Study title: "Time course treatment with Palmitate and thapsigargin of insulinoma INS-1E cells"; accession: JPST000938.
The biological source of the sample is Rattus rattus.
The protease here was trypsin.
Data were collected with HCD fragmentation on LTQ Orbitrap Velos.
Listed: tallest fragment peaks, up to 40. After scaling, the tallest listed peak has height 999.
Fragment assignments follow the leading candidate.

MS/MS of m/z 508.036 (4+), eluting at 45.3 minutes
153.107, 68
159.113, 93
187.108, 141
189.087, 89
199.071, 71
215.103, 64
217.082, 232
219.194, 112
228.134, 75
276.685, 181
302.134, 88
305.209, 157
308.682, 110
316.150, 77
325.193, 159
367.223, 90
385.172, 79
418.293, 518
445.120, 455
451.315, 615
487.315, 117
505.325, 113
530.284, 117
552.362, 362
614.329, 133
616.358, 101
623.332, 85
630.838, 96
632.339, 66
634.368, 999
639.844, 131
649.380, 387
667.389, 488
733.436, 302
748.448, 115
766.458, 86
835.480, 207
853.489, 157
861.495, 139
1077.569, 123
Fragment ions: y1 451.32, y2 552.36, y2++ 276.69, y3 667.39, y4 766.46, y5 853.49, b1 418.29, b2 505.33, b3 634.37, b4 733.44, b5 861.50, b7 1077.57, y3-H2O 649.38, y3-H2O++ 325.19, y4-H2O 748.45, y5-H2O 835.48, y9-H2O++ 639.84, b2-H2O 487.32, b3-H2O 616.36, int. VS-CO 159.11, int. VS 187.11, int. SE-CO 189.09, int. SE-H2O 199.07, int. DV 215.10, int. SE 217.08, int. VQ 228.13, int. DVS 302.13, int. SEV 316.15, cleaved tag 305.21
Top hit: [iTRAQ8plex]-ISEVQTDVSVDTK[iTRAQ8plex] (firm, 99%)
Modified residues: an iTRAQ 8-plex tag on the N-terminus and an iTRAQ 8-plex tag on K13; Calculated mass: 2028.1200 Da; Explained intensity: 82%; Bond coverage: 11 of 12; Protein: Twinfilin-1 (Twf1, Q5RJR2); Position in protein: 159-171; Precursor neutral mass: 2028.115 Da; Stretches of unproven order: T6-D7